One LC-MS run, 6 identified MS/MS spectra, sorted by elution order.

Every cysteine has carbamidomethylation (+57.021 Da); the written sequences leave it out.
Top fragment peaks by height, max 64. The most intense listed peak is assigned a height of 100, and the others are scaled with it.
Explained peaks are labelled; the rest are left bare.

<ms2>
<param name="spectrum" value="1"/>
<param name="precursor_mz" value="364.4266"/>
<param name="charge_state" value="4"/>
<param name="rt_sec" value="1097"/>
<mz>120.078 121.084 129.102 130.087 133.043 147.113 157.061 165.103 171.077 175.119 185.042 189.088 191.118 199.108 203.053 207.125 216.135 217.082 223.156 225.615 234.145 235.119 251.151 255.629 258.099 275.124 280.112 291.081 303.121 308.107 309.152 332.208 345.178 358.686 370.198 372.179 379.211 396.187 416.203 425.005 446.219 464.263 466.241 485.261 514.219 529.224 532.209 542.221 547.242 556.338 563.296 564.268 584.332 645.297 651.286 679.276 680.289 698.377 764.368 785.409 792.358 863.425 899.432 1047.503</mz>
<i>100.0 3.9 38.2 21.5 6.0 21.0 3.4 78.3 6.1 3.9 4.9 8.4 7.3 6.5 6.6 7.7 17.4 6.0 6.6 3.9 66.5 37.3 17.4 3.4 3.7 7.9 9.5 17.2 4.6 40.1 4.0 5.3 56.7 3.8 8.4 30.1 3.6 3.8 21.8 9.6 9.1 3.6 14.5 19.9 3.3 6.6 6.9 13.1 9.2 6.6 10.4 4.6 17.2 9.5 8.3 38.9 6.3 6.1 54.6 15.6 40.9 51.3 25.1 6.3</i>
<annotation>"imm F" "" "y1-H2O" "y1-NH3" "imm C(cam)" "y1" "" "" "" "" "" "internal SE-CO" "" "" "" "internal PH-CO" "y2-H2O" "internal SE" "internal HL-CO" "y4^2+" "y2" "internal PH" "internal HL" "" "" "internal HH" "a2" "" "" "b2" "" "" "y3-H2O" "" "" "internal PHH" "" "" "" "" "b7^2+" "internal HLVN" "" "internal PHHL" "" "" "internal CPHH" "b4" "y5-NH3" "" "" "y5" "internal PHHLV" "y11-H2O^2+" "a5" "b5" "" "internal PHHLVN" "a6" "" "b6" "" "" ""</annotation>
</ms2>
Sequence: FCPHHLVNSESK [99%]

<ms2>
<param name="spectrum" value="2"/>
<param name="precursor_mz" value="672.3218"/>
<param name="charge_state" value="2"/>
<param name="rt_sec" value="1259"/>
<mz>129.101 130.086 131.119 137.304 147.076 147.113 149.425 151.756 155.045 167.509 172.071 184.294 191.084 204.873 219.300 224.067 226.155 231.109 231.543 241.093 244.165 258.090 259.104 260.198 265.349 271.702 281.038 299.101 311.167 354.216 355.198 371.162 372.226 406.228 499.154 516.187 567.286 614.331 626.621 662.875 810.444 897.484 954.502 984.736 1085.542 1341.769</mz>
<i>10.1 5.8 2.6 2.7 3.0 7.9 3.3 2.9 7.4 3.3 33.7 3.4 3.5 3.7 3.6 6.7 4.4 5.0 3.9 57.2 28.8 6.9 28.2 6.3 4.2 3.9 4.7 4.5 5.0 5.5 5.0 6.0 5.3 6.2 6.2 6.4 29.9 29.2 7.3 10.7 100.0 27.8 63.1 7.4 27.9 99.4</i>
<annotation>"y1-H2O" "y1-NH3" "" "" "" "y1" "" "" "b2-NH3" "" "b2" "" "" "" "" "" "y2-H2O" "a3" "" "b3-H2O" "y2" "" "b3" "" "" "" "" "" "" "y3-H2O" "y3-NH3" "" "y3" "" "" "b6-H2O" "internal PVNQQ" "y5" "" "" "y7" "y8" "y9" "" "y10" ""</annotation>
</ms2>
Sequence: NGSMGSPVNQQPK [99%]

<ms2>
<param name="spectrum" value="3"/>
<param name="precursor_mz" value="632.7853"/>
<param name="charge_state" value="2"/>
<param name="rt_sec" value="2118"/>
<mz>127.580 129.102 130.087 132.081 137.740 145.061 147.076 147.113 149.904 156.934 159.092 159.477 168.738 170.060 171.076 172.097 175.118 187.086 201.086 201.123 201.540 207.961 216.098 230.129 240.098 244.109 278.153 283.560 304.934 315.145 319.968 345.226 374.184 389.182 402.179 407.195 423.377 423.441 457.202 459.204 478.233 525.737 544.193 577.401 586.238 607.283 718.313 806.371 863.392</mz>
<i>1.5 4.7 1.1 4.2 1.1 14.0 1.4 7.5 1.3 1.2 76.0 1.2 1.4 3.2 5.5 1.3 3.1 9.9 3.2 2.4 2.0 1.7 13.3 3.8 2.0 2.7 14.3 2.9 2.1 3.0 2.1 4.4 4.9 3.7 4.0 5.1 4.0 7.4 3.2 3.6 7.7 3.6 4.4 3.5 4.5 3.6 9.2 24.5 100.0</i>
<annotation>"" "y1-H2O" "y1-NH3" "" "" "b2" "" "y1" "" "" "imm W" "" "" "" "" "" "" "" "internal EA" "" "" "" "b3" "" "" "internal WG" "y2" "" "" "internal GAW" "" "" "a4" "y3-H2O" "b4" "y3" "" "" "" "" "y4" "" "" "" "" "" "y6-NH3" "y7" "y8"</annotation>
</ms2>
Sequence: SGAWGAQEAEMK [99%]

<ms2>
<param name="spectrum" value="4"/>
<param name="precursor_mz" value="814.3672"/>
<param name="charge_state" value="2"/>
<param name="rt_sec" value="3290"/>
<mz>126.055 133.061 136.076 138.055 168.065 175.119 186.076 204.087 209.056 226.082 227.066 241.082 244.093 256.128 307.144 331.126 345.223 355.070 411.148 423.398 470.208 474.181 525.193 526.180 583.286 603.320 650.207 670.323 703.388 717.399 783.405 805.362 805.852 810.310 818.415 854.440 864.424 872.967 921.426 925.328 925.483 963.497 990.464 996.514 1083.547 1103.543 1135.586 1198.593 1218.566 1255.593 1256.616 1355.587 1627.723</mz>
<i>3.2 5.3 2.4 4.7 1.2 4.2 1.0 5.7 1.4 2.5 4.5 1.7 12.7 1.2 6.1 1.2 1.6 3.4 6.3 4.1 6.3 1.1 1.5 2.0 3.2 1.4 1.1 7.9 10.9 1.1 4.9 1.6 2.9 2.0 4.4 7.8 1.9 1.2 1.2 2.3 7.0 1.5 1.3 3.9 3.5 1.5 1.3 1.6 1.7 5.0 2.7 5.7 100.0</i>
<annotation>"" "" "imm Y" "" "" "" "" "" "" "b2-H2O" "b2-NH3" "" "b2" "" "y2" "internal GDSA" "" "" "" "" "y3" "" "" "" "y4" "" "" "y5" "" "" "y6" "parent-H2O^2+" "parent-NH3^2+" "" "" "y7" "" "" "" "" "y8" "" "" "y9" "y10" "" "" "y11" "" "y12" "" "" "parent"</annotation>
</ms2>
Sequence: DQEGDSAAALSLYCK [99%]

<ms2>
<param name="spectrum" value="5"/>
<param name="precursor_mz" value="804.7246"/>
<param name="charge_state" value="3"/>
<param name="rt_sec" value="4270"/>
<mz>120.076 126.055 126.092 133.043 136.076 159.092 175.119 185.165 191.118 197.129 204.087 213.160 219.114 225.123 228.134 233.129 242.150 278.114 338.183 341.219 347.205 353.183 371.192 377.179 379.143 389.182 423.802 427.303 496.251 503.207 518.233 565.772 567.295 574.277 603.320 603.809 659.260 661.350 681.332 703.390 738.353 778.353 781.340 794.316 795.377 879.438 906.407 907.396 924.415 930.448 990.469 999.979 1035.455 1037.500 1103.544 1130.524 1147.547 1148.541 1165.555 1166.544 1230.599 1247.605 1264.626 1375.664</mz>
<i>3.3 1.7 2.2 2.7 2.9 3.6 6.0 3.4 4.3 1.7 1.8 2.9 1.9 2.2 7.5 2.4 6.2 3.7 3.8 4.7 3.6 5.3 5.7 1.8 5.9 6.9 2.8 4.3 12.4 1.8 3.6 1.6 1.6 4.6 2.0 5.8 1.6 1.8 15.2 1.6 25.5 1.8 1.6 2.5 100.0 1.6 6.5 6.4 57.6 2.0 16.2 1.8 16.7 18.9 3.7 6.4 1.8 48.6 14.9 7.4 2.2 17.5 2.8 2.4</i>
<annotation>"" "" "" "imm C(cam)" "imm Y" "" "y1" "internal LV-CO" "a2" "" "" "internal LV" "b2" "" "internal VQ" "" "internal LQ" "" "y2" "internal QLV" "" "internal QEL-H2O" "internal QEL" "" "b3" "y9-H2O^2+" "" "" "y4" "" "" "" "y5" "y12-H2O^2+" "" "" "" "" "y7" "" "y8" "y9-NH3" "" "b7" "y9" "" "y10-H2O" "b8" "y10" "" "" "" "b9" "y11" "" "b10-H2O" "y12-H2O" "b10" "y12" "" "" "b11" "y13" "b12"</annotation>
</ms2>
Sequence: AFCTGQELQLVQLEGGGGAGTYR [99%]

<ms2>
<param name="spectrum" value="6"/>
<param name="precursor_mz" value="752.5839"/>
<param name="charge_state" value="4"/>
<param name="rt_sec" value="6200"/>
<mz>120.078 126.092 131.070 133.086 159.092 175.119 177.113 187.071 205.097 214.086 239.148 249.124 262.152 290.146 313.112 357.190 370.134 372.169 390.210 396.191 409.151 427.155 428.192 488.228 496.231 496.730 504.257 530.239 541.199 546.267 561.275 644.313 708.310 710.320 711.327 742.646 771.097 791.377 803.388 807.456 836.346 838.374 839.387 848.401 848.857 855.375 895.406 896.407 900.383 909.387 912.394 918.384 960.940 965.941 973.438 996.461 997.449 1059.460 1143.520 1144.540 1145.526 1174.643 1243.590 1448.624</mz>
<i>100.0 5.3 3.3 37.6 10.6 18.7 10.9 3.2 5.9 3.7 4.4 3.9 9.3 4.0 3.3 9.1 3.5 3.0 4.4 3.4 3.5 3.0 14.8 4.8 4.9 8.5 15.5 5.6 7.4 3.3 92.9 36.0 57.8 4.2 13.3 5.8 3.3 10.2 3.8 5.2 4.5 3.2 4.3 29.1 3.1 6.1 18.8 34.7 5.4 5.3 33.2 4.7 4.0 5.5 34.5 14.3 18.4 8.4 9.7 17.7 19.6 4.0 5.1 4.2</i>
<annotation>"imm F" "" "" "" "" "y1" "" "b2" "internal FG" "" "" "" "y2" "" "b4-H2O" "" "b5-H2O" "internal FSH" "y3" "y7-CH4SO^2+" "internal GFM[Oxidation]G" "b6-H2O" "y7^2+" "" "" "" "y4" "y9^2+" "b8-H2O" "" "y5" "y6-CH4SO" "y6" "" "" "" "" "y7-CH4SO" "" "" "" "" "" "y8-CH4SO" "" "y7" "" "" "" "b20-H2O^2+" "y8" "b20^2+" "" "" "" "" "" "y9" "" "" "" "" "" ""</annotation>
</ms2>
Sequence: EGSGGGGGMDDIFSHIFGGGLFGFM[Oxidation]GNQSR [90%]

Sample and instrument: Species in the dataset: Homo sapiens and Mus musculus. Protein cleavage by trypsin. Measurements were performed with Q Exactive as the instrument.